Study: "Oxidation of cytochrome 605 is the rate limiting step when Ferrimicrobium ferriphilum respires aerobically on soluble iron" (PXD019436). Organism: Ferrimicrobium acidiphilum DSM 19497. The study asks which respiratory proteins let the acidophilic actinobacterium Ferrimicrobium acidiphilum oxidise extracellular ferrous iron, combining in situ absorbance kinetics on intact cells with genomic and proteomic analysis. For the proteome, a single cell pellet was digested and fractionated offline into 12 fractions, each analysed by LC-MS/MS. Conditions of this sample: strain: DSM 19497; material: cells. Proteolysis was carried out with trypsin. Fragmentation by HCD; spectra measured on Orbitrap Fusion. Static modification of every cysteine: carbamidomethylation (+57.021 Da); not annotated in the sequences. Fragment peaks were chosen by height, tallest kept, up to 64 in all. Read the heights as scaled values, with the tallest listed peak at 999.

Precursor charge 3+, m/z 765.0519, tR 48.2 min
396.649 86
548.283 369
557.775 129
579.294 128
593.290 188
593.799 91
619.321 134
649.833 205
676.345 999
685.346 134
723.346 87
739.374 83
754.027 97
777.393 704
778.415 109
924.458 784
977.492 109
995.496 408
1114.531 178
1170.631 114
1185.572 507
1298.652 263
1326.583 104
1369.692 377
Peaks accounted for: 548.28 y4 | 557.78 b9++ | 593.29 b10++ | 619.32 y5 | 649.83 b11++ | 676.35 y6 | 685.35 b12++ | 777.39 y7 | 924.46 y8 | 977.49 y9-H2O | 995.50 y9 | 1114.53 b9 | 1185.57 b10 | 1298.65 b11 | 1369.69 b12
Likeliest peptide: AQSWLHYIDALAFTGAPFER
Match confidence: 0.90
Alternative assignments: none
Intensity explained: 86% | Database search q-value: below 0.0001 | From protein: Putative lipoprotein YerB (yerB, A0A0D8FX20) | Protein positions: 179-198 | Stretches of unproven order: A1-D9, P17-R20